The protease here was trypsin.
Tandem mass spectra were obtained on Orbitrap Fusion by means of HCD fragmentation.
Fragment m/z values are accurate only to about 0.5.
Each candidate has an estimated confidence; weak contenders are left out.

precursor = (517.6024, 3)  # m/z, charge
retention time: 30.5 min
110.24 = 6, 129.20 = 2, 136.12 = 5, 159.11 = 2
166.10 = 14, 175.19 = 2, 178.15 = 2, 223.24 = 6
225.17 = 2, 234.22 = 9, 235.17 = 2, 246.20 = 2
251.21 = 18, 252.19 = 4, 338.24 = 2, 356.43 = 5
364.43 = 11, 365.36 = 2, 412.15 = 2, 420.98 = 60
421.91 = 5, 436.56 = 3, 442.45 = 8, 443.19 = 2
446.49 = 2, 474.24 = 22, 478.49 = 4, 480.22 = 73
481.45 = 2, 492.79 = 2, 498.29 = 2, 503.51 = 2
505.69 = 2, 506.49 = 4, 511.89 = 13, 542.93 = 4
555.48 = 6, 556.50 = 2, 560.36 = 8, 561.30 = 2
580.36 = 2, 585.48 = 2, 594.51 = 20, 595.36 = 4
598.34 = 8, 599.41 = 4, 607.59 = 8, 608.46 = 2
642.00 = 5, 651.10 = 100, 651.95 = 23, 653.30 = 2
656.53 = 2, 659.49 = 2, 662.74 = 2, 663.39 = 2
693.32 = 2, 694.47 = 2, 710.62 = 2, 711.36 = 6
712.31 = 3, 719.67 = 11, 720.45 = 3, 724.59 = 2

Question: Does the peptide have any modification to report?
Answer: None to report.

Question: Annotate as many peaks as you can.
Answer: 555.48 (y5) | 478.49 (y8^2) | 542.93 (y9^2) | 607.59 (y10^2) | 651.10 (y11^2) | 719.67 (y12^2) | 480.22 (y12^3) | 251.21 (b2) | 338.24 (b3) | 234.22 (b4^2) | 711.36 (b6) | 223.24 (a2) | 420.98 (y7^2 or b7^2) | 474.24 (b12^3 or y12-18^3) | 511.89 (p-18^3) | 110.24 (Imm-H) | 556.50 (y5 isotope) | 712.31 (b6 isotope)

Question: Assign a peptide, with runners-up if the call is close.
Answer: IHSEEDERPIGRL
Assignment confidence: confident
Other candidates: -